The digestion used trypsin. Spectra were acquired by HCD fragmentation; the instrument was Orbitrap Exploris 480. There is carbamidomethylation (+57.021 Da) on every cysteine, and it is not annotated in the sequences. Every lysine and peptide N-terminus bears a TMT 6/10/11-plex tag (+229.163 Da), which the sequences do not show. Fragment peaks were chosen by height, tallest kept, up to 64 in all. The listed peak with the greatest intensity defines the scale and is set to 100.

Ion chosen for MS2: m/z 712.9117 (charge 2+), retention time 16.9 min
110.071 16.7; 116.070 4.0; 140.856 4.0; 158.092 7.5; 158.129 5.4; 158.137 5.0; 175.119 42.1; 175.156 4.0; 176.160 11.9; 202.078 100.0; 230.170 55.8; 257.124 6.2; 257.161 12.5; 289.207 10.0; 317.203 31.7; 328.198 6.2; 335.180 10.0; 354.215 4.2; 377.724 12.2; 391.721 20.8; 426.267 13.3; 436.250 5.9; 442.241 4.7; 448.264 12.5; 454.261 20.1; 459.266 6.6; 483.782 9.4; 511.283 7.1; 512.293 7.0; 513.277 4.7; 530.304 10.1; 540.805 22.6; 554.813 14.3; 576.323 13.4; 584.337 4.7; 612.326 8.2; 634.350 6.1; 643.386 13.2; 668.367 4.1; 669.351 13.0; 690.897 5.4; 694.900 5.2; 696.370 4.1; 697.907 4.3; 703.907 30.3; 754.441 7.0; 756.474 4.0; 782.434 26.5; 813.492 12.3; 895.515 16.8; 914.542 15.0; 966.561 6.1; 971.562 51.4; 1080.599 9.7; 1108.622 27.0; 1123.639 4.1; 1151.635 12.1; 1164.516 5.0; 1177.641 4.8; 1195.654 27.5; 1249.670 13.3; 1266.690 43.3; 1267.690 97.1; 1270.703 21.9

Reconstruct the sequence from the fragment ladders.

Neutral mass 1423.809 Da (precursor m/z 712.9117, 2+).

In the y series, reading runs from the C-terminus and begins at water plus a proton (19.018):
y1 175.119: +156.101 = R
y? 459.266: +284.147 = possibly F + H, or Q + R
y? 530.304: +71.038 = A
y? 643.386: +113.082 = L/I
y? 756.474: +113.088 = L/I
y? 813.492: +57.018 = G
y? 914.542: +101.050 = T
y? 971.562: +57.020 = G
y? 1108.622: +137.060 = H
Last y ion to MH+: 316.19 = S with the terminal +229.16

Take a proton (1.007) as the start and read the b series from the N-terminus:
b1 317.203: +316.196 = S with the terminal +229.16
b2 454.261: +137.058 = H
b3 511.283: +57.022 = G
b4 612.326: +101.043 = T
b5 669.351: +57.025 = G
b6 782.434: +113.083 = L/I
b7 895.515: +113.081 = L/I
b8 966.561: +71.046 = A
b? 1080.599: +114.038 = a mass that would fit N, or G + G
b? 1151.635: +71.036 = A
Delta (MH+ - H2O - last b): 255.17 = possibly R + V

b 1151.635 plus y 175.119 differs from the neutral mass plus two protons by 99.07 = V

So far the sequence reads SHGTGLLA[114.038 Da]AVR, with masses in place of the unread parts. Leu and Ile weigh the same, so both are written L.

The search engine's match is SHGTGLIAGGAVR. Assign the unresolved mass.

The gap of 114.038 is GG, calculated 114.043.
Total: 1423.810 Da calculated, 1423.809 Da from the precursor.

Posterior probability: 99%
Identified fragments: intact tag 230.17, y_11 971.56, y_1 175.12, b_1 317.20, prec-H2O 2+ 703.91, y_12 1108.62, b_6 782.43, b_10 2+ 540.81, b_6 2+ 391.72, b_2 454.26, b_7 895.52, imm(H) 110.07, y_10 914.54, y_12 2+ 554.81, b_11 2+ 576.32, a_2 426.27, y_7 643.39, b_5 669.35, b_7 2+ 448.26, y_2-NH3 257.16, y_9 813.49, b_11 1151.64, y_6 530.30, a_1 289.21, b_10 1080.60, b_8 2+ 483.78, b_4 612.33, y_1-NH3 158.09, b_3 511.28, b_9 2+ 512.29, a_6 754.44, y_5 459.27, internal AGGA 257.12, y_3-NH3 328.20, b_8 966.56, b_2-H2O 436.25, y_5-NH3 442.24, a_4 584.34, y_6-NH3 513.28, a_11 1123.64, y_8 756.47